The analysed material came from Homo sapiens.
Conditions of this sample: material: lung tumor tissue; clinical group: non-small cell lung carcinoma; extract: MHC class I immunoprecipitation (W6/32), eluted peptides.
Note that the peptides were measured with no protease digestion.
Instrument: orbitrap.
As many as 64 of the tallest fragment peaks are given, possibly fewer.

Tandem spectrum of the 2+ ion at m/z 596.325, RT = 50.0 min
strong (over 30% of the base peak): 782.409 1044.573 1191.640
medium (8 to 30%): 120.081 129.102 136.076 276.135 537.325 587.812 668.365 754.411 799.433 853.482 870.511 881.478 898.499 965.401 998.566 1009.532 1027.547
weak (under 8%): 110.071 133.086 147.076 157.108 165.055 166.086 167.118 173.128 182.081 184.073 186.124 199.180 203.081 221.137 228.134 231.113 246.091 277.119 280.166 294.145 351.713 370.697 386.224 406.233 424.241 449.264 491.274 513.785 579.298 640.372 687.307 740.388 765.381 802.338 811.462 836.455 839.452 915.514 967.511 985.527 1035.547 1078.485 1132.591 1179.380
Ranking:
- RQRLMNVQF - 0.99
Modified residues: none
Theoretical neutral mass: 1190.6342 Da
Explained intensity: 51%
From protein: Centriolar and ciliogenesis-associated protein HYLS1 (HYLS1, Q96M11)
Species: Homo sapiens
Order not fixed by the main ion series: Q2-N6
Interpreted peaks: 1191.640 is p, 782.409 is b6-NH3, 870.511 is a7, 120.081 is Imm-F, 799.433 is b6, 668.365 is b5-NH3, 898.499 is b7, 881.478 is b7-NH3, 1009.532 is b8-NH3, 537.325 is b4-NH3, 587.812 is p-NH3^2+, 276.135 is y2-H2O, 513.785 is b8^2+, 277.119 is y2-NH3, 166.086 is y1, 1035.547 is y8, 294.145 is y2, 424.241 is b3-NH3